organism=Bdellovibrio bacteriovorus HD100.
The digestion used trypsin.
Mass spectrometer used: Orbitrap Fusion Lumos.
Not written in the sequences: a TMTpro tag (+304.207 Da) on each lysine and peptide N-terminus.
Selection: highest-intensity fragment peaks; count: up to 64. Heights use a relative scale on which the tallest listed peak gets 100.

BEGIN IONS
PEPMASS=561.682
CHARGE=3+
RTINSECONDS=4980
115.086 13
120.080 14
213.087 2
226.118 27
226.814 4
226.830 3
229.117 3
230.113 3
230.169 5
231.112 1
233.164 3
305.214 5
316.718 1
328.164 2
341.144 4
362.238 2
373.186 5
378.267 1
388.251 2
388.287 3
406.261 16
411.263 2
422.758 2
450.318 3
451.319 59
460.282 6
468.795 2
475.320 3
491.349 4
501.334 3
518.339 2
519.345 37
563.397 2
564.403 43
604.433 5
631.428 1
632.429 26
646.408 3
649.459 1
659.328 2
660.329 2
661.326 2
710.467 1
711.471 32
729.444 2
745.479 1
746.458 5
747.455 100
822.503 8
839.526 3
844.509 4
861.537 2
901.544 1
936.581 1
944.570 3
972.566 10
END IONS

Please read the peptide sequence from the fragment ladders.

Neutral precursor mass: 1682.024 Da, from m/z 561.682 at charge 3+.

y series, read from the C-terminus, starting from water plus a proton (19.018):
y1 451.319: +432.301 = K(+304.21)
y2 564.403: +113.084 = L/I
y3 711.471: +147.068 = F
y4 839.526: +128.055 = Q
y5 936.581: +97.055 = P
From the final y ion to the whole peptide (MH+): 746.45 = an unassigned stretch

Stepping through the b ions from the N-terminus, beginning from a proton (1.007):
b1 406.261: +405.254 = T with the terminal +304.21
b2 519.345: +113.084 = L/I
b3 632.429: +113.084 = L/I
b4 747.455: +115.026 = D
b5 844.509: +97.054 = P
b6 972.566: +128.057 = Q
MH+ - H2O - last b ion: 692.45 = an unassigned stretch

Matched to TLIDPQFLK, 1682.026 Da calc. These steps cannot tell L from I.

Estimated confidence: 0.99
Fragment assignments:
ion	m/z
b4	747.455
y1	451.319
y2	564.403
b2	519.345
y3	711.471
int. PQ	226.118
b3	632.429
b1	406.261
F immonium	120.080
b6	972.566
y4-NH3	822.503
y5-NH3++	460.282
a3	604.433
int. PQF	373.186
whole tag	305.214
int. DPQ	341.144
b5	844.509
a2	491.349
b2-H2O	501.334
int. ID	229.117
y4	839.526
a6	944.570
y5++	468.795
int. DP	213.087
b4-H2O	729.444
y5	936.581
a1	378.267